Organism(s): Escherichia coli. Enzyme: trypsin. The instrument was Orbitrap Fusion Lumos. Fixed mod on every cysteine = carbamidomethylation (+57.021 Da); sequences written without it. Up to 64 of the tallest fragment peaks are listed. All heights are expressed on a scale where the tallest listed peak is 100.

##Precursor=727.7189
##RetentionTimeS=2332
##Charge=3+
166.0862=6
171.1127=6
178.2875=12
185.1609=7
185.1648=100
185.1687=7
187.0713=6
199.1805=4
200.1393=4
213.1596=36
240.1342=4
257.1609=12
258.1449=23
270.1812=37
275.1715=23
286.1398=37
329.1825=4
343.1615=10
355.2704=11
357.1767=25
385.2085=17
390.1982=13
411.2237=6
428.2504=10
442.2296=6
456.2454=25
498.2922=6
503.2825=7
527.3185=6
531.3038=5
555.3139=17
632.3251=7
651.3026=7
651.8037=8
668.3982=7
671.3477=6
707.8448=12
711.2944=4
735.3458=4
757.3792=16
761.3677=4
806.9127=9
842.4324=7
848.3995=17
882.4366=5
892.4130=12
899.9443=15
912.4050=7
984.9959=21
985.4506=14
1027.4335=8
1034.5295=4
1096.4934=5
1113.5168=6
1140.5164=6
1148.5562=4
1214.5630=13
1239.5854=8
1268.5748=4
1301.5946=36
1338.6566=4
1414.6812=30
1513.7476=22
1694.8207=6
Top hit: IVGIDAVVLSTQHSEEIDQK [99%]
Elemental formula: C94H157N25O34; Calculated mass: 2180.1325 Da; Bond coverage: 18 of 19; Source protein: S-adenosylmethionine synthase (metK, P0A819); Residues: 178-197
Ions assigned: internal GI 171.1127; a(2) 185.1648; internal DA 187.0713; b(2) 213.1596; y(2)-H2O 257.1609; y(2)-NH3 258.1449; b(3) 270.1812; y(2) 275.1715; internal GID 286.1398; internal IDQ 357.1767; internal VGID 385.2085; y(3) 390.1982; b(5) 498.2922; y(4) 503.2825; y(5) 632.3251; y(11) 2+ 651.3026; y(11) 2+ isotope 651.8037; b(7) 668.3982; y(12) 2+ 707.8448; y(13) 2+ 757.3792; y(6) 761.3677; y(14) 2+ 806.9127; y(15) 2+ 842.4324; y(7) 848.3995; y(16) 2+ 899.9443; y(18) 2+ 984.9959; y(8) 985.4506; y(19) 2+ 1034.5295; y(9)-NH3 1096.4934; y(9) 1113.5168; y(10) 1214.5630; y(11) 1301.5946; y(12) 1414.6812; y(13) 1513.7476